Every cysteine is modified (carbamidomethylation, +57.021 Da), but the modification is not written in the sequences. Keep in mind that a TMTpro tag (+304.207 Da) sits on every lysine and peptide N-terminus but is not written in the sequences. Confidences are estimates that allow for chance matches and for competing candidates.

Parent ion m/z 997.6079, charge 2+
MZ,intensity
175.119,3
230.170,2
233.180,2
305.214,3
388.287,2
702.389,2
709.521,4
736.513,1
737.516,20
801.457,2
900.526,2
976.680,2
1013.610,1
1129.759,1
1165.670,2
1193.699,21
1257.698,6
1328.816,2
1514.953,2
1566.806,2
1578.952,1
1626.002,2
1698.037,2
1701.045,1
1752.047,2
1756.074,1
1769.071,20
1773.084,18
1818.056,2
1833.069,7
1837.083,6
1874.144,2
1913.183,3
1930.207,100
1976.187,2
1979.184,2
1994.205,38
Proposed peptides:
1. KPM[Oxidation]IVVGSAALQR (90%)
Monoisotopic mass: 1993.2003 Da
Precursor mass error: +0.5 ppm
Bonds covered: 7 of 12
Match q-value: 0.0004
From protein: NADH-ubiquinone oxidoreductase 75 kDa subunit, mitochondrial (NDUFS1, A0A9F2R522)
Protein's organism: Python bivittatus
Precursor neutral mass: 1993.201 Da
Labelled peaks: 175.119 y1; 305.214 tag ion; 702.389 y7; 709.521 a1; 737.516 b1; 801.457 y8; 900.526 y9; 1013.610 y10; 1129.759 b5-CH4SO; 1193.699 y12-CH4SO; 1257.698 y12; 1514.953 b10-CH4SO; 1578.952 b10; 1994.205 prec

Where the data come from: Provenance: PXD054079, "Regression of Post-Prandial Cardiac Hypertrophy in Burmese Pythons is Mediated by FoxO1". The analysed material came from Python bivittatus. Sample conditions: material: heart ventricle tissue; mixed: pooled feeding timepoints (TMT multiplex). The digestion used trypsin. Instrument for these spectra: Q Exactive HF-X. Fragment m/z values are singly charged equivalents where a charge could be assigned, and as recorded otherwise.